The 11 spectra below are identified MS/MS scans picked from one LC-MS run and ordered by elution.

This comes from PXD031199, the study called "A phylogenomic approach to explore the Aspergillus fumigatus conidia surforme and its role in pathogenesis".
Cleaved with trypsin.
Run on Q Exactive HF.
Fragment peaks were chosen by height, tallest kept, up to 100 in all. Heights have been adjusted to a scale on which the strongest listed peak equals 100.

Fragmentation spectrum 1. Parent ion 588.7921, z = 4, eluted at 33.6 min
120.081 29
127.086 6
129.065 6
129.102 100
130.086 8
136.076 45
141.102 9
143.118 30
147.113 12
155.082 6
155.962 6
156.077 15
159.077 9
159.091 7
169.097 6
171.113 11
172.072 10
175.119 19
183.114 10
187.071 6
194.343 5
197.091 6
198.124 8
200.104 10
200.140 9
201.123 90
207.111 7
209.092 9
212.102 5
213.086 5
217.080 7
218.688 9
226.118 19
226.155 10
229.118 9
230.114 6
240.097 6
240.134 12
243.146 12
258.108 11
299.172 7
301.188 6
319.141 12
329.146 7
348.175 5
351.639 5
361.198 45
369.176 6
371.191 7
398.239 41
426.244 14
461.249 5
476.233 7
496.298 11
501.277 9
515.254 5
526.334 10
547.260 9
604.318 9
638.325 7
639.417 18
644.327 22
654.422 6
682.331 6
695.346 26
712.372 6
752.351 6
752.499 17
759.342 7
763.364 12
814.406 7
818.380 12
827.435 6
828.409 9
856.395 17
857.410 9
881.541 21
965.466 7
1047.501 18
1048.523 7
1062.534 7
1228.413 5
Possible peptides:
1) DLGINKGEYSTSQQSSRPQTR 90%
Monoisotopic mass: 2351.1466 Da
Precursor error: -3.1 ppm
Measured neutral mass: 2351.139 Da
Peak identities: Y immonium (136.076); y1 (175.119); a2 (201.123); b2 (229.118); int LGIN (398.239); y4 (501.277); y11²⁺ (638.325); b14-H2O²⁺ (752.351); y13²⁺ (763.364); y7-NH3 (814.406); b8 (827.435); y15²⁺ (856.395); y19²⁺ (1062.534)

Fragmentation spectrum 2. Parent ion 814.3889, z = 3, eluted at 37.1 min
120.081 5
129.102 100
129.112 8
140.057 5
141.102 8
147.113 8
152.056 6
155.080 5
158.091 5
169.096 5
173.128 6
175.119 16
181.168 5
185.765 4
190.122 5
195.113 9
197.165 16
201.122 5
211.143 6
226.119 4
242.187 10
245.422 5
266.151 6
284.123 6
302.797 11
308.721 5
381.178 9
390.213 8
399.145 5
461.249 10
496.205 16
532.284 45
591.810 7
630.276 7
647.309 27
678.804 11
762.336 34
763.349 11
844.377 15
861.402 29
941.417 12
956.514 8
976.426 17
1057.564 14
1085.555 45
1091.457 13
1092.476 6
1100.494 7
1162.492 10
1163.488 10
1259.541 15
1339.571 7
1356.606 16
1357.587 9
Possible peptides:
1) KIEEATRGAEPPADDVDDAAGASR 99%
Monoisotopic mass: 2440.1466 Da
Precursor error: -0.7 ppm
Measured neutral mass: 2440.145 Da
Peak identities: R immonium (129.112); int PA-CO (141.102); y1-NH3 (158.091); int PA (169.096); y1 (175.119); int PP (195.113); b2 (242.187); int PPA (266.151); int PAD (284.123); int PPAD (381.178); y4 (390.213); y5 (461.249); int PPADD (496.205); y6 (532.284); b11²⁺ (591.810); y13²⁺ (630.276); y7 (647.309); y14²⁺ (678.804); y8 (762.336); y9-NH3 (844.377); y9 (861.402); b9 (956.514); y10 (976.426); a10 (1057.564); b10 (1085.555); y11 (1091.457); y22²⁺ (1100.494); y12 (1162.492); y12 13C (1163.488); y13 (1259.541); y14-NH3 (1339.571); y14 (1356.606)

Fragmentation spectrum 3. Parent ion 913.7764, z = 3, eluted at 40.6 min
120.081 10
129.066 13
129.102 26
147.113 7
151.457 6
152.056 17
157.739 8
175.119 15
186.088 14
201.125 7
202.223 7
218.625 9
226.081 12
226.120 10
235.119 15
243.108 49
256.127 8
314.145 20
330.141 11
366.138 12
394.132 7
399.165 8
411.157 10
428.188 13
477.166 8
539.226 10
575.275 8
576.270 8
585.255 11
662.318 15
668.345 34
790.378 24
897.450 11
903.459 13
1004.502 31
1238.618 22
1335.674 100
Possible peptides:
1) GGQANQFVSNQSSVPPHTIQGTNQSR 90%
Monoisotopic mass: 2738.3121 Da
Precursor error: -1.7 ppm
Measured neutral mass: 2738.307 Da
Peak identities: F immonium (120.081); y1 (175.119); int GQ (186.088); b3-NH3 (226.081); int PH (235.119); b3 (243.108); b4 (314.145); int SNQ (330.141); b5-NH3 (411.157); b5 (428.188); b6-NH3 (539.226); y6 (662.318); y12²⁺ (668.345); y7 (790.378); y8 (903.459); y9 (1004.502); y11 (1238.618); y12 (1335.674)

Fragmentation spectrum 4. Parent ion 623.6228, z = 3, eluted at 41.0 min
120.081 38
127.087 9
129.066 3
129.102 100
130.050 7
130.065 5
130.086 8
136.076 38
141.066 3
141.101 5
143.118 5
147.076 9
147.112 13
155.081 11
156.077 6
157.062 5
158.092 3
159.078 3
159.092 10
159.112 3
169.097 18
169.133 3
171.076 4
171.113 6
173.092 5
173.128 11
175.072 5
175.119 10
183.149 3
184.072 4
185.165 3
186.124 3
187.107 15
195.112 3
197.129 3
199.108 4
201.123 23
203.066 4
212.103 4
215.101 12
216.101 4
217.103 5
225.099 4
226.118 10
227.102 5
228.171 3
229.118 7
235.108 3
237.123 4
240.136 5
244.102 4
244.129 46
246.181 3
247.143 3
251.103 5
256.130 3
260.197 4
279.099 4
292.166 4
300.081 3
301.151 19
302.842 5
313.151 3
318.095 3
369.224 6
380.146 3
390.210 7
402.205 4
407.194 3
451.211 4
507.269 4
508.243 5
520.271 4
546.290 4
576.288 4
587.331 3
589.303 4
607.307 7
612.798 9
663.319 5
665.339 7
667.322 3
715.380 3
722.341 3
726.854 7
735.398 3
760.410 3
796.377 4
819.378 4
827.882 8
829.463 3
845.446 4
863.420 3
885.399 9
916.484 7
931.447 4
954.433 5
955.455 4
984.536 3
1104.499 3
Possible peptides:
1) VDSDLDNRGTMGTQRGF 99%
Monoisotopic mass: 1867.8483 Da
Precursor error: -0.9 ppm
Measured neutral mass: 1867.847 Da
Peak identities: F immonium (120.081); a2 (187.107); b2 (215.101); y4 (507.269); y11²⁺ (612.798); y6 (665.339); y13²⁺ (726.854); y7 (796.377); y15-NH3²⁺ (819.378); y15²⁺ (827.882); y16²⁺ (885.399); y9 (954.433)

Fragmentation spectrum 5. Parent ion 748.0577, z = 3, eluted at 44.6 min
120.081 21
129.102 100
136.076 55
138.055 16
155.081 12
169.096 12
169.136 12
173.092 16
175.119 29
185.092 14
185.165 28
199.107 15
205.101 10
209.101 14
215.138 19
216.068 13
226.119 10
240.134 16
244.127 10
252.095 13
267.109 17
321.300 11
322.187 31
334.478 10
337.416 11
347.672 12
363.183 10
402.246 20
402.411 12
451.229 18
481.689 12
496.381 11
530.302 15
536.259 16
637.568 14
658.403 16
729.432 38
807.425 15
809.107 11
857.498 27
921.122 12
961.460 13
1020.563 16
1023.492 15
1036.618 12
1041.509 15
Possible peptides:
1) IAHEAEKDLNTYQAKQGLGR 90%
Monoisotopic mass: 2241.1502 Da
Precursor error: +0.5 ppm
Measured neutral mass: 2241.151 Da
Peak identities: Y immonium (136.076); y1 (175.119); b4²⁺ (226.119); b3 (322.187); y4 (402.246); b4 (451.229); y5 (530.302); y6 (658.403); y7 (729.432); y8 (857.498); y9 (1020.563)

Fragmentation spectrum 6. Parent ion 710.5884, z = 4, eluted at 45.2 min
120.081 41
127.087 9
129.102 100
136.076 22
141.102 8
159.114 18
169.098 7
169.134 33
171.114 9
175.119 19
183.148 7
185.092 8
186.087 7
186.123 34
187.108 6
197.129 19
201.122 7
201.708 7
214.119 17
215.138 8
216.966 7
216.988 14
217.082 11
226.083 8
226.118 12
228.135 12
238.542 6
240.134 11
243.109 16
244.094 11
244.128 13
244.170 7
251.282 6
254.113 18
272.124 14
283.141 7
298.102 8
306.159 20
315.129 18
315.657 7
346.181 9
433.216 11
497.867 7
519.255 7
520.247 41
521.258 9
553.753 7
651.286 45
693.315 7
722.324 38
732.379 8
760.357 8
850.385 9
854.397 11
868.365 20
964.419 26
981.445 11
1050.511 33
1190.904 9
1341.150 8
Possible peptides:
1) NVKDFGAKGDGVTDDTAAINQAMSSGNR 90%
Monoisotopic mass: 2838.3202 Da
Precursor error: +1.5 ppm
Measured neutral mass: 2838.324 Da
Peak identities: F immonium (120.081); y1 (175.119); a2 (186.123); b2 (214.119); int TAA-H2O (226.118); int TAA (244.128); int DGV (272.124); y3 (346.181); y4 (433.216); y5 (520.247); y6 (651.286); y7 (722.324); b15²⁺ (760.357); y8 (850.385); y9 (964.419); y20-H2O²⁺ (981.445); b21-H2O²⁺ (1050.511)

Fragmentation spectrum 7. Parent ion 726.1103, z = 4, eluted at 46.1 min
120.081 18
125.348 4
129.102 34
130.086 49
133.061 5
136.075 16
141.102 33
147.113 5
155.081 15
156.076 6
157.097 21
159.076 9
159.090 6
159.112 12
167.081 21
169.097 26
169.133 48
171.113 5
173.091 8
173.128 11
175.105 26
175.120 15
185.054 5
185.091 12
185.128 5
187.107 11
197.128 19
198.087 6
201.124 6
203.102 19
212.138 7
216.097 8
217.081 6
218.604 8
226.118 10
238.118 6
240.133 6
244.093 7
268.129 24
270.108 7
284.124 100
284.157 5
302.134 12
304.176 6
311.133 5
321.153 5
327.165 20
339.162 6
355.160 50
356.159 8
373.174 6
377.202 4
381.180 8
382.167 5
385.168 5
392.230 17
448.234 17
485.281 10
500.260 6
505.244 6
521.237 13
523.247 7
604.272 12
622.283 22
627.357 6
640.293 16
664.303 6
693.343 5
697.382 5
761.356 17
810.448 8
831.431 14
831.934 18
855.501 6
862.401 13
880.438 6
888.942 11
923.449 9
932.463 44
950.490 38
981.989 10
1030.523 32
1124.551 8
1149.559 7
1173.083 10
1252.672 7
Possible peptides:
1) TTPADAPSTPVSDSSLVRKETPSEAMAR 99%
Monoisotopic mass: 2900.4186 Da
Precursor error: -2.2 ppm
Measured neutral mass: 2900.412 Da
Peak identities: a2 (175.105); y1 (175.120); b2-H2O (185.091); b2 (203.102); int PAD (284.124); int PVS (284.157); int VSD (302.134); int PADA (355.160); y3 (377.202); y7²⁺ (381.180); int TPAD (385.168); y4 (448.234); y6 (664.303); y7 (761.356); y15²⁺ (831.431); y15²⁺ 13C (831.934); y8 (862.401); y16-NH3²⁺ (880.438); y16²⁺ (888.942); y17-H2O²⁺ (923.449); y17²⁺ (932.463); y18²⁺ (981.989); y19²⁺ (1030.523); y21²⁺ (1124.551); y22²⁺ (1173.083)

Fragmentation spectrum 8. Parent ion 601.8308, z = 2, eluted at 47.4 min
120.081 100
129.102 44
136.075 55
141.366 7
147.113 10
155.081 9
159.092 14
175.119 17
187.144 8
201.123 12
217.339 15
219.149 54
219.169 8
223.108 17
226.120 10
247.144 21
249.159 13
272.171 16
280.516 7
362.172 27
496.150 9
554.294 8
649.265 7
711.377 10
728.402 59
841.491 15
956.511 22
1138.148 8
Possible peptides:
1) FVDLPQTQVR 90%
Monoisotopic mass: 1201.6455 Da
Precursor error: +1.3 ppm
Measured neutral mass: 1201.647 Da
Peak identities: F immonium (120.081); y1 (175.119); a2 (219.149); int PQ (226.120); b2 (247.144); b3 (362.172); b5-H2O (554.294); y6-NH3 (711.377); y6 (728.402); y7 (841.491); y8 (956.511)

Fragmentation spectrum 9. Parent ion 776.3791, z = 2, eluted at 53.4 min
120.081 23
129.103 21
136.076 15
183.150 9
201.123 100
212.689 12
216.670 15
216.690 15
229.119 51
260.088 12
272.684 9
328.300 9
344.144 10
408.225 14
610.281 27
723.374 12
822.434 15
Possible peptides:
1) DIISGDEVLSDNFK 90%
Monoisotopic mass: 1550.7464 Da
Precursor error: -1.8 ppm
Measured neutral mass: 1550.744 Da
Peak identities: F immonium (120.081); y1-H2O (129.103); a2 (201.123); b2 (229.119); int SGD (260.088); int DEV (344.144); y3 (408.225); y5 (610.281); y6 (723.374); y7 (822.434)

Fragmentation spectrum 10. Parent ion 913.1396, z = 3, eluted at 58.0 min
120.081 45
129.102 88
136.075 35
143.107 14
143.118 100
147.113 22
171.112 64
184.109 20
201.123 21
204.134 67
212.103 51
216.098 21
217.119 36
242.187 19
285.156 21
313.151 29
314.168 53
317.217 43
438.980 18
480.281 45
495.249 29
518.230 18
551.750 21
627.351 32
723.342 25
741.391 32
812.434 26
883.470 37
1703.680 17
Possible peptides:
1) AVNPNTSLIKIDGVDSTEAANFYLGK 90%
Monoisotopic mass: 2736.3970 Da
Precursor error: -0.0 ppm
Measured neutral mass: 2736.397 Da
Peak identities: F immonium (120.081); y1-H2O (129.102); Y immonium (136.075); a2 (143.118); y1 (147.113); b2 (171.112); int NP-CO (184.109); int SL (201.123); y2 (204.134); int NP (212.103); int NT (216.098); int IK (242.187); b3 (285.156); int PNT (313.151); y3 (317.217); y4 (480.281); y5 (627.351); y6 (741.391); y7 (812.434); y8 (883.470)

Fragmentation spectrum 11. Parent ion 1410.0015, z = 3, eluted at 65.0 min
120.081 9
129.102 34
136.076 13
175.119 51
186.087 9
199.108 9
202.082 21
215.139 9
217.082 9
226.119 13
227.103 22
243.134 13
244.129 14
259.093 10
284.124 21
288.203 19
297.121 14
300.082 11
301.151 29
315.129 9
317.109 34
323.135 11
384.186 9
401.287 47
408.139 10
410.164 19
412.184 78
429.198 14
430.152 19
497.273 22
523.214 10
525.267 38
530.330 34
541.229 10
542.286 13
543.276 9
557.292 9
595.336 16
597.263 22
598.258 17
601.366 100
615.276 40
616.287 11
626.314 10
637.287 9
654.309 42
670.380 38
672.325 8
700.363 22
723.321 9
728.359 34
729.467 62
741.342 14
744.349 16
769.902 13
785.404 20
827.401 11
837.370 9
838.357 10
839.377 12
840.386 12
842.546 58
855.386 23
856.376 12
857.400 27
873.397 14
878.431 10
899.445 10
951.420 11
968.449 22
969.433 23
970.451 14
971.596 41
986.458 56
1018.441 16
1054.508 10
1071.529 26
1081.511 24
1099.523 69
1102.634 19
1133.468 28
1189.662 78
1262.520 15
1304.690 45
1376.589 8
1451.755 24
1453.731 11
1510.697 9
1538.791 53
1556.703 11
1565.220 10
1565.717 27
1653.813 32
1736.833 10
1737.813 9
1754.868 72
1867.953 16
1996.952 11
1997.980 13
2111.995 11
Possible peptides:
1) [Acetyl]-ASNDKGLEEIPEGQIESNYDEITDSFDSMELKAELLR 99%
Monoisotopic mass: 4226.9689 Da
Precursor error: +3.3 ppm
Measured neutral mass: 4226.983 Da
Peak identities: F immonium (120.081); Y immonium (136.076); y1 (175.119); int GQ (186.087); int PE-CO (199.108); int SN (202.082); int IT (215.139); int ES (217.082); int PE (227.103); int LE (243.134); int DK (244.129); int EE (259.093); int PEG (284.124); y2 (288.203); b3-H2O (297.121); int DKG (301.151); b3 (315.129); int SND (317.109); y3 (401.287); int YDE (408.139); int PEGQ (412.184); b8²⁺ (429.198); b4 (430.152); int PEGQI (525.267); y4 (530.330); b5-NH3 (541.229); y10²⁺ (595.336); b6-H2O (597.263); b6-NH3 (598.258); y5 (601.366); b6 (615.276); b12-H2O²⁺ (654.309); a7 (700.363); b7 (728.359); y6 (729.467); y13²⁺ (769.902); y14²⁺ (827.401); b8-H2O (839.377); b8-NH3 (840.386); y7 (842.546); b8 (857.400); b9-H2O (968.449); b9-NH3 (969.433); y8 (971.596); b9 (986.458); a10 (1071.529); b10-H2O (1081.511); b10 (1099.523); y9 (1102.634); y10 (1189.662); y11 (1304.690); y12 (1451.755); b14 (1510.697); y13 (1538.791); y27-NH3²⁺ (1556.703); y27²⁺ (1565.220); y27²⁺ 13C (1565.717); y14 (1653.813); y15-H2O (1736.833); y15-NH3 (1737.813); y15 (1754.868); y16 (1867.953); y17 (1996.952); y18 (2111.995)